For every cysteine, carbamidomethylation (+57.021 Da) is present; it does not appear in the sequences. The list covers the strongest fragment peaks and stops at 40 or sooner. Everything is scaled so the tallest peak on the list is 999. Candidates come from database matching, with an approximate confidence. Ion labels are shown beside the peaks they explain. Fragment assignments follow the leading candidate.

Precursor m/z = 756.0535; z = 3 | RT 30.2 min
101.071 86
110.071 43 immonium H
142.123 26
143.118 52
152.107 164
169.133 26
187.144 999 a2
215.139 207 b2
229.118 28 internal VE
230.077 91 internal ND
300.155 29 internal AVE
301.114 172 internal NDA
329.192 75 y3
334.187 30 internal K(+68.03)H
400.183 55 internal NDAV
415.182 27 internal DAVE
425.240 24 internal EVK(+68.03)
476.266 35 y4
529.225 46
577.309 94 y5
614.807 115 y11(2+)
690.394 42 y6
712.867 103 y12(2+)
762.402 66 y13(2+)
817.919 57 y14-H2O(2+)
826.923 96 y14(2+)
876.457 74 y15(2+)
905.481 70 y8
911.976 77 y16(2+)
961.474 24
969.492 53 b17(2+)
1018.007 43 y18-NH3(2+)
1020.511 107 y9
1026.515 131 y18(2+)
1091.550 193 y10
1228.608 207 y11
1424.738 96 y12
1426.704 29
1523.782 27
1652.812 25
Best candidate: TLNDAVEVK(+68.03)HADNTLTFGPR
How sure: 0.99
Modified residues: crotonylation on K9
Calculated monoisotopic mass: 2265.1390 Da
Bonds covered: 14 of 19
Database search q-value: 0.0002
From protein: Large ribosomal subunit protein uL6 (rplF, P0AG57)
Protein positions: 36-55
Species: Escherichia coli
Residues the ladder does not order: T1-L2, N3-D4, N13-T14, G18-R20

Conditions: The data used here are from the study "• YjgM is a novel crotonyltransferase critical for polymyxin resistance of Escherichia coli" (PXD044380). The biological source of the sample is Escherichia coli. Whole-cell protein digested with trypsin; crotonyl-lysine peptides enriched with anti-crotonyl resin; nanoLC on a 15 cm C18 column with a 40 min gradient; NSI Q Exactive Plus MS/MS. Experimental condition: material: whole-cell protein; genotype: wild type; extract: crotonyl-lysine peptide enrichment. Cleavage enzyme: trypsin. Dissociation method: HCD.